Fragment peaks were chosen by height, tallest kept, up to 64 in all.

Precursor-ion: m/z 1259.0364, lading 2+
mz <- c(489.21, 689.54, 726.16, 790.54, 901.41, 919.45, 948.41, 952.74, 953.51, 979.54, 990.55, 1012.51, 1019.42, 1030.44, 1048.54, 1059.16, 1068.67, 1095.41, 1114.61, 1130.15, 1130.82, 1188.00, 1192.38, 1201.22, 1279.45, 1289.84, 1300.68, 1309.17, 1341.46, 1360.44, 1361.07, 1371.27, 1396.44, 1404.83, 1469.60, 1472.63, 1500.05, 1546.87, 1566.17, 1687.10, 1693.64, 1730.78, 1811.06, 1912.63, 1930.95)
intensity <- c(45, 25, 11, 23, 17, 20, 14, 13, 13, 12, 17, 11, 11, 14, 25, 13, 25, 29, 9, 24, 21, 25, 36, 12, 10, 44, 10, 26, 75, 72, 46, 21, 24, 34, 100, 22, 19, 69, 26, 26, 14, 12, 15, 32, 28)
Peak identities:
1469.60	b_14
1341.46	b_12
1360.44	y_13
1546.87	y_15
489.21	y_4
1289.84	y_12
1930.95	b_19-H3PO4
689.54	y_6
1068.67	y_20++
1048.54	y_9
790.54	y_7
919.45	y_8
901.41	y_8-H2O
953.51	b_8-H2O
952.74	y_18-H2O++
1730.78	b_17-H3PO4
1019.42	y_19++
1300.68	b_13-H3PO4
Match: [Acetyl]-S[Phospho]DGVDDLFGEALGAEETSIEQGR, 99%
Calculated mass: 2516.0592 Da
Precursor error: -0.4 ppm
Share of listed intensity explained: 53%
Bonds covered: 11 of 22
Observed mass: 2516.058 Da

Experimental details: Conditions of this sample: organism: Chlamydomonas reinhardtii; material: cells; genotype: wild type; medium: photoautotrophic, nitrogen-deficient, air with 5% CO2. The protein sample was treated with trypsin for digestion. MS instrument: LTQ Orbitrap. Fragment m/z values are accurate only to about 0.5.